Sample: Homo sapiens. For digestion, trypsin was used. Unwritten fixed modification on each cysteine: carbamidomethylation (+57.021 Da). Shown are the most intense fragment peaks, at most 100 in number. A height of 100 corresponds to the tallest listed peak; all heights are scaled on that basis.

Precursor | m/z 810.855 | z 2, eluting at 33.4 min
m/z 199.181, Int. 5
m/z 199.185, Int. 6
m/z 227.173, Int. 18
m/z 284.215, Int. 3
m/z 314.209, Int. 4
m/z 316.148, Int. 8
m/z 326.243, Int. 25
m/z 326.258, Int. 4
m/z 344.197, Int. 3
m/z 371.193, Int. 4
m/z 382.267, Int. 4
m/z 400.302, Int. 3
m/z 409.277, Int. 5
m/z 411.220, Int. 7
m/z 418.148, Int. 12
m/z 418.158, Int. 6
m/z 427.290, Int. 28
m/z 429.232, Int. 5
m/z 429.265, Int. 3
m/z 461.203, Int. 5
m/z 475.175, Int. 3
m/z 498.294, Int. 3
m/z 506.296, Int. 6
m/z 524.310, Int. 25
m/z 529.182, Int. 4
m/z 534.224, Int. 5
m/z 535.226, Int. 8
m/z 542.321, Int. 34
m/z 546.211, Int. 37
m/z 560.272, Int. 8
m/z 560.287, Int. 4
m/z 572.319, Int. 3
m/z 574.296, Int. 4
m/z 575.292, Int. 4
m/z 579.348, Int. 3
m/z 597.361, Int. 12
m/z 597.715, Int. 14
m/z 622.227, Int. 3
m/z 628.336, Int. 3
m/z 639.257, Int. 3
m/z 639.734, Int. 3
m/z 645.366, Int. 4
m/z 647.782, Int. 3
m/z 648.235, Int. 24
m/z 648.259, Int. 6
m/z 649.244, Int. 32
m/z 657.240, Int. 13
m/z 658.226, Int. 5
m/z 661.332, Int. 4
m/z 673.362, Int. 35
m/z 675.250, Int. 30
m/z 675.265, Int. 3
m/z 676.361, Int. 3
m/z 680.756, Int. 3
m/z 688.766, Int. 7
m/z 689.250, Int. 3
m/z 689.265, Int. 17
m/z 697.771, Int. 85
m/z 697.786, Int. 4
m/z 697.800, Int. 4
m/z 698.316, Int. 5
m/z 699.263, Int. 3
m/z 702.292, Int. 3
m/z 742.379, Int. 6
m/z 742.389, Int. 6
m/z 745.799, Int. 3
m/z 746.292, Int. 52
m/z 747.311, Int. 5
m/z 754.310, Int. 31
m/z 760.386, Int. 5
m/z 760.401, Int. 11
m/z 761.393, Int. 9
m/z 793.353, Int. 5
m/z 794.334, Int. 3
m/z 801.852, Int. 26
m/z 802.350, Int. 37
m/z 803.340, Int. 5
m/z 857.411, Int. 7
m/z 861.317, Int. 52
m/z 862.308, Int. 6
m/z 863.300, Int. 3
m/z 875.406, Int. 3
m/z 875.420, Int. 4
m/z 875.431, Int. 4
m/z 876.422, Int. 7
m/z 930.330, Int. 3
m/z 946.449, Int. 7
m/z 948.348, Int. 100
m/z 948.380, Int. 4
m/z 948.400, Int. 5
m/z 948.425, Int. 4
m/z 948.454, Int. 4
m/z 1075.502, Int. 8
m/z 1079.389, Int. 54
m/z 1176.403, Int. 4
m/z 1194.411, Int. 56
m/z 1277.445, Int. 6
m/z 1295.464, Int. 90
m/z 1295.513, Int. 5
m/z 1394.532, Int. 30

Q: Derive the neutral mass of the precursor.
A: With 1.00728 as the proton mass, (m/z − 1.00728) × 2 = 1619.695 Da.

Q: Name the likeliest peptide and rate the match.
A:
#1 LLVTDMSDAEQY[Phospho]R, probability 0.99

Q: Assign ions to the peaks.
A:
199.181 a2
227.173 b2
314.209 internal LVT
316.148 internal VTD
326.243 b3
409.277 b4-H2O
418.148 y2
427.290 b4
429.232 internal LVTD
524.310 b5-H2O
529.182 y3-NH3
542.321 b5
546.211 y3
597.715 y9++
645.366 a6
648.235 y10++
657.240 y4-H2O
658.226 y4-NH3
673.362 b6
675.250 y4
688.766 y11-H2O++
689.250 y11-NH3++
697.771 y11++
742.379 b7-H2O
745.799 y12-NH3++
746.292 y5
754.310 y12++
760.386 b7
801.852 p-H2O++
802.350 p-NH3++
857.411 b8-H2O
861.317 y6
875.420 b8
930.330 y7-H2O
946.449 b9
948.348 y7
1075.502 b10
1079.389 y8
1176.403 y9-H2O
1194.411 y9
1277.445 y10-H2O
1295.464 y10
1394.532 y11

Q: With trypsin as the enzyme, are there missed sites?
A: Missed sites: 0.